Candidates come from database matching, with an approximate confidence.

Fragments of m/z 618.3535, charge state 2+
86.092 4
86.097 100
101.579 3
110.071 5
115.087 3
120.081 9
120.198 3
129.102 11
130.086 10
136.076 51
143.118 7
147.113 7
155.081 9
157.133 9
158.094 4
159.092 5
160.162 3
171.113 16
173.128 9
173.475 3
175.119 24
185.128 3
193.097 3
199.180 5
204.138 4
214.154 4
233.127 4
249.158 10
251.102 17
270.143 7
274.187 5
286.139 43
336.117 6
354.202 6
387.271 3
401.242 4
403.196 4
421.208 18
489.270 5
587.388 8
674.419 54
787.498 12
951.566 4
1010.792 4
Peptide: LGDYISSLIVR
Chance of being right: 99%
Elemental formula: C56H94N14O17 | Calculated mass: 1234.6921 Da | Explained intensity: 64% | Bonds covered: 8 of 10 | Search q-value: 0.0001 | Neutral mass: 1234.692 Da
Marked peaks:
L/I immonium 86.097
Y immonium 136.076
a2 143.118
y1-NH3 158.094
b2 171.113
y1 175.119
y2 274.187
b3 286.139
GDY internal 336.117
y3 387.271
ISSL internal 401.242
y5 587.388
y6 674.419
y7 787.498

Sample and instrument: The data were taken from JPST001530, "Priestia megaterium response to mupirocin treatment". The analysed material came from Priestia megaterium NBRC 15308 = ATCC 14581. Recorded for this sample: strain: NBRC 15308 (ATCC 14581). For digestion, trypsin was used. Tandem mass spectra were obtained on Q Exactive.